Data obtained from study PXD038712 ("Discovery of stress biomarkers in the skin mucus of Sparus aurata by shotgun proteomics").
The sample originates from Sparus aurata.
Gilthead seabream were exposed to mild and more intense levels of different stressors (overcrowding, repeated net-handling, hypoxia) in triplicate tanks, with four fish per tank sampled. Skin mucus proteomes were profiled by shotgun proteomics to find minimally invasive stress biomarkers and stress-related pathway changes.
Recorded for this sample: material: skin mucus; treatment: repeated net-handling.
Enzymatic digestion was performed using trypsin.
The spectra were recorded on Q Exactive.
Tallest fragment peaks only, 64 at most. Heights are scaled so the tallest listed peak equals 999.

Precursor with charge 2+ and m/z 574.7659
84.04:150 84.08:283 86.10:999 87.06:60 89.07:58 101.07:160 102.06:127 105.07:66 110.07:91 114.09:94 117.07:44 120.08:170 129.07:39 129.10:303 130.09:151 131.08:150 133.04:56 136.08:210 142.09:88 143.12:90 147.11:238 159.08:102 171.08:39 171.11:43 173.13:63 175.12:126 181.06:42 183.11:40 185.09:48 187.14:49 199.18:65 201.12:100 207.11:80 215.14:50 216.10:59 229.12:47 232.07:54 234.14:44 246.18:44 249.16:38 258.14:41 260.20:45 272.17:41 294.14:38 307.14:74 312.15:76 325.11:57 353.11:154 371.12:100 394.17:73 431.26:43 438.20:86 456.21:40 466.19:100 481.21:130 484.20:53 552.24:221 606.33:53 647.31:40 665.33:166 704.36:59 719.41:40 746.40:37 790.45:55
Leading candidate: [Gln->pyro-Glu]-QDGSLLASSC[Carbamidomethyl]K
Certainty: 99%
Also possible: none
Formula: C46H77N13O19S; Error: -0.6 ppm; Backbone bonds with an ion: 7 of 10; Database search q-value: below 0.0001; Protein: Coronin (CORO7, A0A671Y994); Location: 181-191; Residues the ladder does not order: Q1-S4
Fragment ions:
84.04 150 a1
84.08 283 K-NH3 immonium
86.10 999 L/I immonium
87.06 60 ?
89.07 58 ?
101.07 160 Q immonium
102.06 127 ?
105.07 66 ?
110.07 91 ?
114.09 94 ?
117.07 44 ?
120.08 170 ?
129.07 39 ?
129.10 303 y1-H2O
130.09 151 y1-NH3
131.08 150 AS-CO internal
133.04 56 C(cam) immonium
136.08 210 ?
142.09 88 ?
143.12 90 ?
147.11 238 y1
159.08 102 AS internal
171.08 39 ?
171.11 43 ?
173.13 63 SL-CO internal
175.12 126 ?
181.06 42 ?
183.11 40 SL-H2O internal
185.09 48 ?
187.14 49 ?
199.18 65 ?
201.12 100 SL internal
207.11 80 ?
215.14 50 ?
216.10 59 ?
229.12 47 ?
232.07 54 ?
234.14 44 ?
246.18 44 ?
249.16 38 ?
258.14 41 GSL internal
260.20 45 ?
272.17 41 ?
294.14 38 ?
307.14 74 y2
312.15 76 ?
325.11 57 ?
353.11 154 b4-H2O
371.12 100 b4
394.17 73 y3
431.26 43 ?
438.20 86 ?
456.21 40 a5
466.19 100 b5-H2O
481.21 130 y4
484.20 53 b5
552.24 221 y5
606.33 53 ?
647.31 40 y6-H2O
665.33 166 y6
704.36 59 ?
719.41 40 ?
746.40 37 ?
790.45 55 ?